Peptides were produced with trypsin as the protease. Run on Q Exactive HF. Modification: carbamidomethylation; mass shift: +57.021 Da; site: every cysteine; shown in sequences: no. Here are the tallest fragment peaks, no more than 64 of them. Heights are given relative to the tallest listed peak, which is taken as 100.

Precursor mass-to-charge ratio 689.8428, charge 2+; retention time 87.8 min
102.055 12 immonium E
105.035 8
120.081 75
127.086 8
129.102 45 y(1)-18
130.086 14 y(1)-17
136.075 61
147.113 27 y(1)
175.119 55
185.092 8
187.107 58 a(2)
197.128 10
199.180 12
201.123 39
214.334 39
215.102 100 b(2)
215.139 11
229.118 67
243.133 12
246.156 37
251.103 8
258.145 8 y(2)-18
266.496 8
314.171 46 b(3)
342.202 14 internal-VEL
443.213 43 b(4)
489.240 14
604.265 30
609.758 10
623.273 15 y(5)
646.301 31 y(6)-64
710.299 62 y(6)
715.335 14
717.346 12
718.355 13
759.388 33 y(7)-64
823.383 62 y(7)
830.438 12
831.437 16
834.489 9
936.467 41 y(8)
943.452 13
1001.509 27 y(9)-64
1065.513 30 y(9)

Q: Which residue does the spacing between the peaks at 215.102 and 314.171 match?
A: Gap 99.069: valine (V), residue mass 99.068.

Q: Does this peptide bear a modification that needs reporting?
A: Yes. Modification entry: oxidation on M9.

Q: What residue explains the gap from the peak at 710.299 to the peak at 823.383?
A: The gap is 113.084, which matches leucine or isoleucine (L/I), residue mass 113.084.

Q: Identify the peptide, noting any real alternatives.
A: DVVELISAM(+15.99)EEK
Estimated confidence: firm, 99%

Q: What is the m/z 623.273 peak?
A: The annotation at m/z 623.273 is y(5), which stands for the last 5 residues (AMEEK), charge 1+.

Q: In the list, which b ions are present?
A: b2, b3 and b4.

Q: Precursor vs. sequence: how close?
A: The deviation from the calculated m/z of 689.8422 is +0.9 ppm.